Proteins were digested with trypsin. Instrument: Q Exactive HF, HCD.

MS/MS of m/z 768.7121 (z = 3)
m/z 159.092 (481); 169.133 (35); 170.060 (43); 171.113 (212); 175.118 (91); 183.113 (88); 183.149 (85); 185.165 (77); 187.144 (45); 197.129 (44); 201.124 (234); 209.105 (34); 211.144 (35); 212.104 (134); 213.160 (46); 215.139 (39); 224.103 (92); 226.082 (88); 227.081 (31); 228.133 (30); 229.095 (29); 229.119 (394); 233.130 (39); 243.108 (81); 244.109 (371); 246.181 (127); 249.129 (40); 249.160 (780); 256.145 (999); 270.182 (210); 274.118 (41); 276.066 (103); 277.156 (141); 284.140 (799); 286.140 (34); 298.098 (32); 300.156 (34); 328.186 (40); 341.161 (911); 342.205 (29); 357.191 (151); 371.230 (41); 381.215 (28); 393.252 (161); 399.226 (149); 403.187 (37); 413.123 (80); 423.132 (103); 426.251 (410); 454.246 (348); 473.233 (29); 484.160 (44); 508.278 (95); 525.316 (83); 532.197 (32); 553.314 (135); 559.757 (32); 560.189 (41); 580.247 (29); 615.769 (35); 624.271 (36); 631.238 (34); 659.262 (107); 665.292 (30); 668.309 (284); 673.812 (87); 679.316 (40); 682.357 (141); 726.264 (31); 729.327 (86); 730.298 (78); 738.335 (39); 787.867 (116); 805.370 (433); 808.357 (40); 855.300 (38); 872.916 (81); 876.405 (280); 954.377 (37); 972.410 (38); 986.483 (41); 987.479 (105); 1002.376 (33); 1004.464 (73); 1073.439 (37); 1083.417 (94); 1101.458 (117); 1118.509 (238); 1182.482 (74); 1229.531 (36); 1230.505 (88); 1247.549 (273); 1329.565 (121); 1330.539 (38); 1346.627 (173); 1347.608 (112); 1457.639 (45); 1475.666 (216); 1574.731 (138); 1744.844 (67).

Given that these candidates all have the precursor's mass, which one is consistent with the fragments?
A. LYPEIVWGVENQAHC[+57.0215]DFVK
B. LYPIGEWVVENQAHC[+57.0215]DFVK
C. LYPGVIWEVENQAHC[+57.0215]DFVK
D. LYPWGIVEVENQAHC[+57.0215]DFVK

Selected: D, LYPWGIVEVENQAHC[+57.0215]DFVK. Count the b and y ions that match: 16 for A, 16 for B, 18 for C and 21 for D.

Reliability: confident
Ion assignments: imm W 159.092, y3^2 197.129, y2 246.181, a2 249.160, int GIV 270.182, b2 277.156, int VEV 328.186, int PWG 341.161, int IVE 342.205, int WGI 357.191, y3 393.252, int GIVE 399.226, y6^2 403.187, int HC[+57.0215]D 413.123, int C[+57.0215]DF 423.132, int PWGI 454.246, int AHC[+57.0215]D 484.160, y4 508.278, int PWGIV 553.314, y9^2 559.757, y10-NH3^2 615.769, y5 668.309, y11^2 673.812, int PWGIVE 682.357, y12-H2O^2 729.327, y12^2 738.335, y13^2 787.867, y6 805.370, y15^2 872.916, y7 876.405, y8 1004.464, y9 1118.509, y10-H2O 1229.531, y10 1247.549, y11 1346.627, y12-H2O 1457.639, y12 1475.666, y13 1574.731, y15 1744.844